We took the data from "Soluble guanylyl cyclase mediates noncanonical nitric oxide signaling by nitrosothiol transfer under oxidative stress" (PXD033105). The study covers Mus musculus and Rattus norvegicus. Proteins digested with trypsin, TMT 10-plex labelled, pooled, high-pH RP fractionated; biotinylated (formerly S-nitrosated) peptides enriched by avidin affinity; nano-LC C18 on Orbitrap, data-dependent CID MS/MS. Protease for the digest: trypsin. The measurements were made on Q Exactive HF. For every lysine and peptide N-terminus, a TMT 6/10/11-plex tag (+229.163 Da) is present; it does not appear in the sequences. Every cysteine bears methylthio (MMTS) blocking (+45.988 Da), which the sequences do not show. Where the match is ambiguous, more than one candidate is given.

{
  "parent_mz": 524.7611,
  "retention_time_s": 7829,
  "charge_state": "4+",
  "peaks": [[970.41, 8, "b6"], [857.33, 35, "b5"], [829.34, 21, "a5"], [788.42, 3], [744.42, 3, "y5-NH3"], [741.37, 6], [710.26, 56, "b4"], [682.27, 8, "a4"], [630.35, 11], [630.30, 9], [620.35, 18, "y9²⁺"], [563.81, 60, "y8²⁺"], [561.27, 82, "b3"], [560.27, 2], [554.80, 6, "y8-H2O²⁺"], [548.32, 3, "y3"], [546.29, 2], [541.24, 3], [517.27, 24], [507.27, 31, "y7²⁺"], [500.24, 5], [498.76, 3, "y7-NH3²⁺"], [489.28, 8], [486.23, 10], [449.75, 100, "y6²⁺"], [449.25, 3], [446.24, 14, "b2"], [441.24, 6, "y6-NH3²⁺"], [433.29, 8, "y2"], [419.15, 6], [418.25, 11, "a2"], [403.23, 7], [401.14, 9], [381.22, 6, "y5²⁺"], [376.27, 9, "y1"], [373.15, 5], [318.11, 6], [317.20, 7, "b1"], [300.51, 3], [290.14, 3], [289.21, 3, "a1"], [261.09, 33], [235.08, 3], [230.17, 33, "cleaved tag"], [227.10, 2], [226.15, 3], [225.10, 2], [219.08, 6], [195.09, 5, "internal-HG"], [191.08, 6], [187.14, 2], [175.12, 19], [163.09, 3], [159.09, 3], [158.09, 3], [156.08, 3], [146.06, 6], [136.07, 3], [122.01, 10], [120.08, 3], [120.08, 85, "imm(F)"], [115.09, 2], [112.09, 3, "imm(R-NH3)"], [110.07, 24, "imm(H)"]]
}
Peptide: SEDCFILDHGRDGK
Confidence: 99%
Mods: only the fixed ones
Elemental formula: C83[13C]8H144N22[15N]2O28S2
Monoisotopic mass: 2095.0232 Da
Precursor error: -3.8 ppm
Matched intensity: 73%
Stretches of unproven order: G10-R11